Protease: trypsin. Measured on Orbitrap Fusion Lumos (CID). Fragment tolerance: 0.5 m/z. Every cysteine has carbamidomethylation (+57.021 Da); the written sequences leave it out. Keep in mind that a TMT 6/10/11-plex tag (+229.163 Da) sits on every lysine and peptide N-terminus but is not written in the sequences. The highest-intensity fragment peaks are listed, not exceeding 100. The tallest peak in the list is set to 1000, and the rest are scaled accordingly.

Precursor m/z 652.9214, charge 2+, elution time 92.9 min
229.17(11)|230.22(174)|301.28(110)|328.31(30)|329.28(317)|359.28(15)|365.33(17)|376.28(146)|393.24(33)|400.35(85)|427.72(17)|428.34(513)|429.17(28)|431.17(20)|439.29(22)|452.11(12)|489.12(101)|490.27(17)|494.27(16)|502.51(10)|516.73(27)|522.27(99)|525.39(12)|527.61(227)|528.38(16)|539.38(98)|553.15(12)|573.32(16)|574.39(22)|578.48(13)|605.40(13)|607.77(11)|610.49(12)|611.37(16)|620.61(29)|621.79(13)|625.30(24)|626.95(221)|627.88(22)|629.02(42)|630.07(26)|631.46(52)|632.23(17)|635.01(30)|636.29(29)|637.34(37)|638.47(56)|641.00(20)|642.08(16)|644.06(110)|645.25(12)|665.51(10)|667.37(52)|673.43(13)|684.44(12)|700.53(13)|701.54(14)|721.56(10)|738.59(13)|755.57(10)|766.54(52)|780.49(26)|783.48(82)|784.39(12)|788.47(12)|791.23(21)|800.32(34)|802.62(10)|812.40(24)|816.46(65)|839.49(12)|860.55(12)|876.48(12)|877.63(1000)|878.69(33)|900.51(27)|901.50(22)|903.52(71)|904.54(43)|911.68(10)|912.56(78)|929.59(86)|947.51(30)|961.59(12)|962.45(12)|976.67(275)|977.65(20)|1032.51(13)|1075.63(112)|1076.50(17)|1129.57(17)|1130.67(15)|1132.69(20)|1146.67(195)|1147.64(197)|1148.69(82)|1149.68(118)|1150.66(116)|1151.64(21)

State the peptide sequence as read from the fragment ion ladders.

The precursor ion (m/z 652.9214, charge 2+) has a neutral mass of 1303.828 Da.

Reading from the C-terminal end, the y series starts at water plus a proton (19.018):
y1 376.28: +357.26 = K(+229.16)
y2 539.38: +163.10 = Y
y3 667.37: +127.99 = Q
y4 780.49: +113.12 = L/I
y5 877.63: +97.14 = P
y6 976.67: +99.04 = V
From the last y ion up to MH+: 328.17 = V with the terminal +229.16

b ions read from the N-terminal end; the starting point is a proton (1.007):
b1 329.28: +328.27 = V with the terminal +229.16
b2 428.34: +99.06 = V
b4 638.47: +210.13 = tentatively L/I + P, order unknown
b5 766.54: +128.07 = Q
b6 929.59: +163.05 = Y
Spacing between the final b ion and MH+ minus water: 357.23 = K(+229.16)

With a calculated mass of 1303.827 Da, VVPLQYK is the matched peptide. The masses do not tell L from I, so that choice is not read from the ladders.

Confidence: 0.99
Annotation:
y5 877.63
b2 428.34
b1 329.28
y6 976.67
y1 376.28
a1 301.28
p-18^2 644.06
y6^2 489.12
y2-17 522.27
y2 539.38
b6 929.59
a2 400.35
b6-17 912.56
b4 638.47
b5 766.54
y3 667.37
y5+i 878.69
b4-18 620.61
b2+i 429.17
y4 780.49
y5^2 439.29
y6+i 977.65
b4-18+i 621.79